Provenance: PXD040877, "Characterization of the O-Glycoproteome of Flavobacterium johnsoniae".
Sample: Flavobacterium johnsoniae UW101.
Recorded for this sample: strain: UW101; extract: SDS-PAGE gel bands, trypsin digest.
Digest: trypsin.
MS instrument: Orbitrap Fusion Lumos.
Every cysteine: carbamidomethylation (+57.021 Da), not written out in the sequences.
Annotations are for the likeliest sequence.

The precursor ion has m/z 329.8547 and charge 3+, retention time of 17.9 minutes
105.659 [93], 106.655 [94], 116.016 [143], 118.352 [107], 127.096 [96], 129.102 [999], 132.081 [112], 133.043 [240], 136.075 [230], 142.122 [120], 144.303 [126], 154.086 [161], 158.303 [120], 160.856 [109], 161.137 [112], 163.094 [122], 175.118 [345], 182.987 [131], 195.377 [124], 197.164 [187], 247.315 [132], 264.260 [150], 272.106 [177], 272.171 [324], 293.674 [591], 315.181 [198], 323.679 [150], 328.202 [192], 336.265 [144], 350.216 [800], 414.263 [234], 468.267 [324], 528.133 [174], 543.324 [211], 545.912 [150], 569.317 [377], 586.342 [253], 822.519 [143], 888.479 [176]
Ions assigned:
ion	m/z
a1	133.043
y1	175.118
b2-NH3	272.106
y2	272.171
y5^2+	293.674
y6^2+	350.216
y7^2+	414.263
y4-NH3	468.267
y5-NH3	569.317
y5	586.342
Hits:
1. CKLTGRPR 0.99
Mods: only the fixed ones
Theoretical neutral mass: 986.5444 Da
Error: -2.1 ppm
Explained intensity: 42%
Source protein: Small ribosomal subunit protein uS14 (rpsN, A5FN08)
Position in protein: 52-59
Residues whose order the peaks leave open: T4-R6